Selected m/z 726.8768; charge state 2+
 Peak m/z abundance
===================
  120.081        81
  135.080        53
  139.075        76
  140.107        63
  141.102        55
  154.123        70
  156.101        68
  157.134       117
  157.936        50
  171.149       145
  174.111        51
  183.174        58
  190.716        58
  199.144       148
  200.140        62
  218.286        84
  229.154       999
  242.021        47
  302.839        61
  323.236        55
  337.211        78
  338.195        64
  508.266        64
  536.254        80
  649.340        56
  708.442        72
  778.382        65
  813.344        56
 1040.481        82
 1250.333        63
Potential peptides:
  NINGHLEFDLAPL [90%]
PTMs: none; Monoisotopic mass: 1451.7409 Da; Precursor mass error: -1.3 ppm; Explained intensity: 46%; From protein: Cyanovirin-N domain-containing protein (AFUB_095010, B0YDB8); Residues the ladder does not order: N1-H5, F8-D9, L10-A11, P12-L13
Matched peaks: F immonium = 120.081, a2 = 200.140, y2 = 229.154, b5 = 536.254, b6 = 649.340, b7 = 778.382, b9 = 1040.481

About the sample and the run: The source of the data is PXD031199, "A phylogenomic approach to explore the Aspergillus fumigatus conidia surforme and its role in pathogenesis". Experimental condition: material: conidial surface peptides (trypsin shaving); medium: potato dextrose agar. Digestion: trypsin. MS used: Q Exactive HF.